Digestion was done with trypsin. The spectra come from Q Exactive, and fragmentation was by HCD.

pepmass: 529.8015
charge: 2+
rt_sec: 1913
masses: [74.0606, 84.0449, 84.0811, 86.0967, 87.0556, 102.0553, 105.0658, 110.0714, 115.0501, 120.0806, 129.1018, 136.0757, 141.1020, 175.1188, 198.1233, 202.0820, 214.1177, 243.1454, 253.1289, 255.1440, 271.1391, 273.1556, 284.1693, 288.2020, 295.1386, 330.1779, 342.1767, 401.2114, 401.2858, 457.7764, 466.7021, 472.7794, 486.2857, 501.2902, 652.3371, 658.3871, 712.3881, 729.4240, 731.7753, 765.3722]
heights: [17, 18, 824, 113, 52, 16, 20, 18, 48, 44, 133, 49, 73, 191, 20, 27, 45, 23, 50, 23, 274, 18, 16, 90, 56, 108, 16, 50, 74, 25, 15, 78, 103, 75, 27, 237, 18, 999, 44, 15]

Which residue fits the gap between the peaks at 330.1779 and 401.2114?
The gap is 71.0335, which matches alanine (A), residue mass 71.0371.

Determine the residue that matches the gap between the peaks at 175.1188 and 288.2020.
A difference of 113.0832 is observed; it matches leucine or isoleucine (L/I), residue mass 113.0841.

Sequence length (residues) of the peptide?
The peptide is 8 residues long.

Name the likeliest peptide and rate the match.
SK[GG]AEQLLR, probability 0.99

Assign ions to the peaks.
175.1188: y(1) +R, 288.2020: y(2) +L, 401.2858: y(3) +L, 658.3871: y(5) +EQ, 729.4240: y(6) +A, 486.2857: y(7) 2+ +K[GG], 330.1779: b(2) +SK[GG], 401.2114: b(3) +A, 84.0449: Imm-E-H2O, 86.0967: Imm-L/I, 102.0553: Imm-E

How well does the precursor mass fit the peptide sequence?
The calculated value is m/z 529.8013, and the resulting error is +0.4 ppm.

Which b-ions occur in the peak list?
b2 and b3.

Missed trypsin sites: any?
None present.